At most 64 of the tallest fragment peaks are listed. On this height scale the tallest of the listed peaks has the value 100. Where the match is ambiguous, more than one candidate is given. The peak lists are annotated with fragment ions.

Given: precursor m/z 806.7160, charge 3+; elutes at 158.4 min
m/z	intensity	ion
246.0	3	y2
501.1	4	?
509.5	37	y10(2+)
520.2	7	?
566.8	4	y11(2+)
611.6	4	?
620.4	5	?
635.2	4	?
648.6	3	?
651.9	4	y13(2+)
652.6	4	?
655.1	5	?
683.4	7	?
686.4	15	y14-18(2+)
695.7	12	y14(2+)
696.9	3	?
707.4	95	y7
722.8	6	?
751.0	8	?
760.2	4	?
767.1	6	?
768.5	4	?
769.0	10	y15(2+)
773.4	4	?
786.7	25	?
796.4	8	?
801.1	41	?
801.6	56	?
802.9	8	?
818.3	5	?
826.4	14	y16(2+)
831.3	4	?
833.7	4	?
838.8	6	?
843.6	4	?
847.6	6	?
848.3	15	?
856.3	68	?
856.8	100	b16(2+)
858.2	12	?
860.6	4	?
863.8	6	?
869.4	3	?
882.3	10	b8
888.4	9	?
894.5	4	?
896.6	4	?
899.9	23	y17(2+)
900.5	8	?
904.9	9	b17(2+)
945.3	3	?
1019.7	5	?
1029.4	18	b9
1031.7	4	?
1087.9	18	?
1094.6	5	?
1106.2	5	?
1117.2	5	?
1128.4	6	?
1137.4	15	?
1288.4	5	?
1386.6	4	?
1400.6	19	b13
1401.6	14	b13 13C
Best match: YGADNVFDFSLGNPDVPPPAVVK
Confidence in the match: fairly confident, 90%
Mods: none
Cleavages seen: 10 of 22
Source protein: Aminotransferase (aspC, K0NIN9)
Position in protein: 31-53
Protein's organism: Desulfobacula toluolica
Precursor neutral mass: 2417.126 Da
Order not shown by the fragments: Y1-V6, L11-G12, P14-V16, P18-V21, V22-K23

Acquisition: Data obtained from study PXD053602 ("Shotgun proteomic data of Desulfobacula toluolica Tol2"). Organism of origin: Desulfobacula toluolica Tol2. The study compares proteomes of the sulfate-reducing bacterium Desulfobacula toluolica Tol2 grown on different organic substrates, as part of a comparative proteogenomic analysis of six Desulfobacteraceae members. Soluble proteins were analysed by gel-free shotgun proteomics for each substrate condition. Conditions of this sample: strain: Tol2; material: cells. Proteolytic enzyme: trypsin. Acquisition instrument: Bruker Daltonics amaZon series. Fragments were measured at unit resolution, so match them within 0.5 m/z.